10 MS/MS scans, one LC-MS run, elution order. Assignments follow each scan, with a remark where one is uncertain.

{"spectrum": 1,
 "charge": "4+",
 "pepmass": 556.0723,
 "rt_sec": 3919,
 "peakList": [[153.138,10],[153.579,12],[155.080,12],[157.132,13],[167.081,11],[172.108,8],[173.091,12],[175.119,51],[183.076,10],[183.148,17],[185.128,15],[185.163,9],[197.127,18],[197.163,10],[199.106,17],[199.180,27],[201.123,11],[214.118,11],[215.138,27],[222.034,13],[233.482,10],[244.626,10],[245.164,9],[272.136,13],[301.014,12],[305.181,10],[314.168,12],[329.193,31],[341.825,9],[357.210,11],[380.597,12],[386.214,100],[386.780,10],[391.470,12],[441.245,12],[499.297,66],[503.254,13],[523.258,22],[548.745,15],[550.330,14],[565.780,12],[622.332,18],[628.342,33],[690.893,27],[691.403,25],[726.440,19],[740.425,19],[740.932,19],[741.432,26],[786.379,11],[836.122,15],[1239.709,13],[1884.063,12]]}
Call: KIVALAEVRPTDSVLEIGPGR selected as M+1 (prob. 0.90)
Labelled peaks:
175.119 y1
329.193 y3
386.214 y4
499.297 y5
628.342 y6
690.893 b13++
740.425 b14++
740.932 b14++ M+1
741.432 y7

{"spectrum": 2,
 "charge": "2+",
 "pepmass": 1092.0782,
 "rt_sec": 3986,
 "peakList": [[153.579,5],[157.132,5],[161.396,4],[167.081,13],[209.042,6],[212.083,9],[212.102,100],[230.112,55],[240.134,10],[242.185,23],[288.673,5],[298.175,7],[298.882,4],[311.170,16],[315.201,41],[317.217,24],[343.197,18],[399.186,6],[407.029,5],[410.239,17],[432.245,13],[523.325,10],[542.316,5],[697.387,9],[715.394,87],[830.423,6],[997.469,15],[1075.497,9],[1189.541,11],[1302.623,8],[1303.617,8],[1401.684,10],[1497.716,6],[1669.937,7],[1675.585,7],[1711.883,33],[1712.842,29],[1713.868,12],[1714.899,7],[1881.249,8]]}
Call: ASALKPAAAVLNMNDPSVDGLK selected as M+1 (prob. 0.99)
Labelled peaks:
212.102 b3-H2O
230.112 b3
240.134 int. PAA
242.185 y2-H2O
311.170 int. PAAA
315.201 a4
317.217 y3
343.197 b4
399.186 int. DPSV
410.239 int. PAAAV
432.245 y4
523.325 int. PAAAVL
697.387 y7-H2O
715.394 y7
830.423 y8
1075.497 y10
1189.541 y11
1302.623 y12
1303.617 y12 M+1
1401.684 y13
1711.883 y17

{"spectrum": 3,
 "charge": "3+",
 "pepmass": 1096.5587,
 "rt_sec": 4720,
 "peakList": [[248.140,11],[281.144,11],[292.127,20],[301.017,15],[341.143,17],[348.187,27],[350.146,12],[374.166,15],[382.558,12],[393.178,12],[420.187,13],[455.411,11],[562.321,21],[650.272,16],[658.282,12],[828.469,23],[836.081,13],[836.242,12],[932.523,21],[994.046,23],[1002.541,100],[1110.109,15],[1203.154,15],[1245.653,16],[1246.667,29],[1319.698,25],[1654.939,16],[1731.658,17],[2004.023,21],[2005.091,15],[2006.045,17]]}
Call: AGETYQFSGQTIPHDALIGRPDGTLVTLSGGK selected as M+1 (prob. 0.60)
Labelled peaks:
292.127 int. YQ
341.143 b4-H2O
348.187 y4
350.146 int. PHD
374.166 int. SGQT
420.187 int. QFSG
562.321 y6
650.272 b6
932.523 y10
994.046 y20-NH3++
1002.541 y20++
1245.653 y25++
1654.939 y17

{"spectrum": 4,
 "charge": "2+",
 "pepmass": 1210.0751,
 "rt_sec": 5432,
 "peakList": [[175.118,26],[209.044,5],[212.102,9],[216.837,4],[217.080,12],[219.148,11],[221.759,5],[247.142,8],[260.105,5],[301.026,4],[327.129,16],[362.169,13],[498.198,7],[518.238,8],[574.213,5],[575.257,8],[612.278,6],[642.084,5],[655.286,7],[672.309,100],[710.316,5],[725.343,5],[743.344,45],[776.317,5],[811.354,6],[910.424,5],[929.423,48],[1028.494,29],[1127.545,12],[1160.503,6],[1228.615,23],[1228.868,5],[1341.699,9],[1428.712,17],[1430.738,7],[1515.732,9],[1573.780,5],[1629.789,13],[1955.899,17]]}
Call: VFDTPNDGGSSLTVVWAPGPMDR selected as M+1 (prob. 0.99)
Labelled peaks:
175.118 y1
212.102 int. PN
217.080 int. DT
219.148 a2
247.142 b2
327.129 int. PND
362.169 b3
498.198 int. PGPMD
518.238 y4
575.257 y5
655.286 y6-NH3
672.309 y6
725.343 y7-H2O
743.344 y7
929.423 y8
1028.494 y9
1127.545 y10
1228.615 y11
1341.699 y12
1428.712 y13
1515.732 y14
1629.789 y16
1955.899 y19

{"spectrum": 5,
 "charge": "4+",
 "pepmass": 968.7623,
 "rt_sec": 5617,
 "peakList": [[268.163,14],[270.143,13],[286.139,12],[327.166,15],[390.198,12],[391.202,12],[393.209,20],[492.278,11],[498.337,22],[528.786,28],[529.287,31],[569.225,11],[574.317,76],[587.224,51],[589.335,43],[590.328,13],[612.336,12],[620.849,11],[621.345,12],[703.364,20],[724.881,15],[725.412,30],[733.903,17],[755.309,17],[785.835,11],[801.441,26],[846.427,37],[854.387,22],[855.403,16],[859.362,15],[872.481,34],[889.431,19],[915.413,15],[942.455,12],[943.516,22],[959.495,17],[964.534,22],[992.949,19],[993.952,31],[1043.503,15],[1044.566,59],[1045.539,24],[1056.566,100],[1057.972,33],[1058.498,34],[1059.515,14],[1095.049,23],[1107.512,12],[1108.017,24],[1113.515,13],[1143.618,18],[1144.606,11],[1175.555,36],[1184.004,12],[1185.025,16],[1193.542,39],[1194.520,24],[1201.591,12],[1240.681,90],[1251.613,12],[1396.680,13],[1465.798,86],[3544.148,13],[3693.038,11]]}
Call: LADLLQAPAAPPPTPVPASDTDPAVPQPVTAASSEPIIR selected as M+1 (prob. 0.90)
Labelled peaks:
268.163 int. VPA
393.209 int. PPPT
492.278 int. PPTPV
498.337 y4
587.224 int. PASDTD
589.335 int. PPPTPV
590.328 int. PAVPQP
612.336 y12-NH3++
620.849 y12++
621.345 y12++ M+1
724.881 y14-NH3++
725.412 b7
801.441 y7
872.481 y8
943.516 y9
964.534 b10
1044.566 y10
1143.618 y11
1240.681 y12
1465.798 y14

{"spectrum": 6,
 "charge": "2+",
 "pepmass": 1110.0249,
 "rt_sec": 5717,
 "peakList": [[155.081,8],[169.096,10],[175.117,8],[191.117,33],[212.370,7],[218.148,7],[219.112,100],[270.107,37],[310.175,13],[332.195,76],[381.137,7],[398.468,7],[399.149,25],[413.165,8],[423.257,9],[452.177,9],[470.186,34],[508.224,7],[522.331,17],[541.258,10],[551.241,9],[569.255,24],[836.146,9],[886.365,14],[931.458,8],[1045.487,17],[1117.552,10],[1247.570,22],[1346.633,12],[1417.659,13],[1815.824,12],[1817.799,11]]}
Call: AFLAPGDEAVMADC[+57.0215]TFVIYK selected as M+1 (prob. 0.99)
Labelled peaks:
155.081 int. PG
169.096 int. AP
191.117 a2
219.112 b2
270.107 int. PGD
310.175 y2
332.195 b3
399.149 int. PGDE
423.257 y3
470.186 int. PGDEA
522.331 y4
569.255 int. PGDEAV
1045.487 y8
1247.570 y10
1346.633 y11
1417.659 y12
1815.824 y16

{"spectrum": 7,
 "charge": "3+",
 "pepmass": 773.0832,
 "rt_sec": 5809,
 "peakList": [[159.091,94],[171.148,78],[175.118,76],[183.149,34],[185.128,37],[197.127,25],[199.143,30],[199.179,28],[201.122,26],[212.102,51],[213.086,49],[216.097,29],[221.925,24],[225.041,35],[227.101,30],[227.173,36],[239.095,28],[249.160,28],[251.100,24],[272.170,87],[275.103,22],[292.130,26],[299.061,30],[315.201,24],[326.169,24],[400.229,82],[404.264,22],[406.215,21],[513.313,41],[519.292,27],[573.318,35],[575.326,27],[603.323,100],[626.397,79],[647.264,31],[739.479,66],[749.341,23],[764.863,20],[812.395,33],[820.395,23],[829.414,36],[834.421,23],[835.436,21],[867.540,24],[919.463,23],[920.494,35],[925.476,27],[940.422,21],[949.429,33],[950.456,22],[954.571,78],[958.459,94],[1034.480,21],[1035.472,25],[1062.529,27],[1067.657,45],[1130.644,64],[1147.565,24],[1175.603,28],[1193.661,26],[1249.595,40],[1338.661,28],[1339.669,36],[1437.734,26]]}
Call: DRFALPEEYQLSQILIQPR selected as M+1 (prob. 0.99)
Labelled peaks:
175.118 y1
272.170 y2
400.229 y3
513.313 y4
575.326 a5
603.323 b5
626.397 y5
647.264 int. PEEYQ
739.479 y6
812.395 b7-NH3
829.414 b7
867.540 y7
954.571 y8
958.459 b8
1067.657 y9

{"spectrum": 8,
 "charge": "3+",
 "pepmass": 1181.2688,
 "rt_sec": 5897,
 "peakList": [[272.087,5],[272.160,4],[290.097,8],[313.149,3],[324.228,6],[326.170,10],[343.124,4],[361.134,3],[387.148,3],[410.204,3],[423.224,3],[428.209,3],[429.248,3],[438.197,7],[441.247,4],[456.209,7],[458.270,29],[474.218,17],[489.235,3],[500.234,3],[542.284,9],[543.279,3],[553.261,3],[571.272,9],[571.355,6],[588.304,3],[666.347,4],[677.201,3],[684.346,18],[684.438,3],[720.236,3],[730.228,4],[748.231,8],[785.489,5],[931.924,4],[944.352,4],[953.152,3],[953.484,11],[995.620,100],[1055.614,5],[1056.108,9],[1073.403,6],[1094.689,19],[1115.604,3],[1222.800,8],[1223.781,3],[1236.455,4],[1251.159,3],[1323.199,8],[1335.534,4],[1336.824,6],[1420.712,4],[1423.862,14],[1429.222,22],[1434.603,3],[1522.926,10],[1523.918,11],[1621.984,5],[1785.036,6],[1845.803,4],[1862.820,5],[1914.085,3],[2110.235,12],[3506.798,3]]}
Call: LASSDPLPDGSC[+57.0215]C[+57.0215]APVEYVVSNKVPLTLIPSVR selected as M+1 (prob. 0.99)
Labelled peaks:
272.087 int. SSD-H2O
272.160 b3
290.097 int. SSD
324.228 int. LIP
326.170 int. DPL
361.134 int. ASSD
387.148 int. SSDP
423.224 int. DPLP
441.247 y4-NH3
456.209 b5-H2O
458.270 y4
474.218 b5
489.235 int. PVEY
543.279 a6
553.261 b6-H2O
571.272 b6
571.355 y5
588.304 int. PVEYV
666.347 b7-H2O
677.201 int. PDGSC[+57.0215]C[+57.0215]
684.346 b7
684.438 y6
785.489 y7
995.620 y9
1055.614 y19++
1056.108 y19++ M+1
1094.689 y10
1222.800 y11
1251.159 y22++
1323.199 y24++
1336.824 y12
1420.712 y26-NH3++
1423.862 y13
1429.222 y26++
1522.926 y14
1523.918 y14 M+1
1621.984 y15
1785.036 y16
1914.085 y17
2110.235 y19

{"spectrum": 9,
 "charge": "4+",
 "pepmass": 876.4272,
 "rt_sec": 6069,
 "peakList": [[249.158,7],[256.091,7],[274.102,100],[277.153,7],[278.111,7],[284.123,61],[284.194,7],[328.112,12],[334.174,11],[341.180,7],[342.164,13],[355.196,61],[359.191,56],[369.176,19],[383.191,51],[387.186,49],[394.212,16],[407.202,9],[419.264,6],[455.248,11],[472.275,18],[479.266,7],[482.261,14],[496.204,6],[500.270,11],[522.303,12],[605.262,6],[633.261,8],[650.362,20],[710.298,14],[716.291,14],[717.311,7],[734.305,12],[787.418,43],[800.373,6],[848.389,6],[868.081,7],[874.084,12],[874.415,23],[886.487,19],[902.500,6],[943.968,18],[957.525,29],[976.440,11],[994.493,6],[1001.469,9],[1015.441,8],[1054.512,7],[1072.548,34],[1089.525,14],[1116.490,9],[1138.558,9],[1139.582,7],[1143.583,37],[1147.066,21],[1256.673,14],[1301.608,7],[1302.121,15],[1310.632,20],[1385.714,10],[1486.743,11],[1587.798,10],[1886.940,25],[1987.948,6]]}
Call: SEGLLPEGVPDDPAHTPAMTTELADAVHQYLAR selected as M+1 (prob. 0.99)
Labelled peaks:
249.158 int. YL-CO
256.091 b3-H2O
274.102 b3
277.153 int. YL
284.123 int. PEG
284.194 int. GLL
328.112 int. PDD
359.191 a4
369.176 b4-H2O
383.191 int. PEGV
387.186 b4
394.212 y6++
407.202 int. PAHT
472.275 a5
479.266 y8++
482.261 b5-H2O
496.204 int. PDDPA
500.270 b5
522.303 y4
633.261 int. PDDPAH
650.362 y5
787.418 y6
874.084 y24+++
874.415 y24+++ M+1
886.487 y7
943.968 y17++
957.525 y8
994.493 y18++
1001.469 y28+++
1054.512 y19-NH3++
1072.548 y9
1089.525 y20-H2O++
1138.558 y21-NH3++
1143.583 y10
1147.066 y21++
1256.673 y11
1301.608 y24-H2O++
1302.121 y24-NH3++
1310.632 y24++
1385.714 y12
1486.743 y13
1587.798 y14
1886.940 y17

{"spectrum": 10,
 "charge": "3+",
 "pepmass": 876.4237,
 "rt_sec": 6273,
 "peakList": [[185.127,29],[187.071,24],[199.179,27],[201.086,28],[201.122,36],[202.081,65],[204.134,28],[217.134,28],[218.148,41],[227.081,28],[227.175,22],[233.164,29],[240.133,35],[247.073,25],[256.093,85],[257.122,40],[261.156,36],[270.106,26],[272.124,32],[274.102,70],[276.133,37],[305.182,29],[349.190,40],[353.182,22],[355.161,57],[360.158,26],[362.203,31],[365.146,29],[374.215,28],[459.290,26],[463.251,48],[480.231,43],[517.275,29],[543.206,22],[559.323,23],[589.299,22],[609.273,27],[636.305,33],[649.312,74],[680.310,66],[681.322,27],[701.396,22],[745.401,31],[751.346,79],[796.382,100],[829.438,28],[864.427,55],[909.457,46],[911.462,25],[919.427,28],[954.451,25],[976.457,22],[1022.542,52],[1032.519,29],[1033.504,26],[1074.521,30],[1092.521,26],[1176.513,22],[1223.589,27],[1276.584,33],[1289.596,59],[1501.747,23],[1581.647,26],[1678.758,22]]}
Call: DGTVWTTDKDGIIMDLLAAEMMAK selected as M+2 (prob. 0.99)
Labelled peaks:
201.122 y2-NH3
218.148 y2
256.093 b3-H2O
272.124 int. AAE
274.102 b3
349.190 y3
355.161 b4-H2O
360.158 int. IMD
480.231 y4
609.273 y5
636.305 b12-H2O++
680.310 y6
751.346 y7
864.427 y8
1074.521 y10-H2O
1176.513 b11
1223.589 y11
1289.596 b12

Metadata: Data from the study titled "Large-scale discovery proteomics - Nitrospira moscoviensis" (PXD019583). Species sampled: Nitrospira moscoviensis. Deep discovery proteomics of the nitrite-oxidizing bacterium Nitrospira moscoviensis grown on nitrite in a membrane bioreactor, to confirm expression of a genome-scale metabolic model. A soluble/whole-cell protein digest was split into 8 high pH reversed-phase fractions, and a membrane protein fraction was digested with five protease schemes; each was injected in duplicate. Conditions of this sample: run type: fraction series; strain: M-1; genome: NZ_CP011801.1; material: cells; medium: NOB mineral salts medium with nitrite; setting: membrane bioreactor, steady state; extract: soluble protein fraction, high pH reversed-phase fractionated; fraction: high pH fraction 6. The protease used was trypsin. Measurements were performed with Q Exactive as the instrument.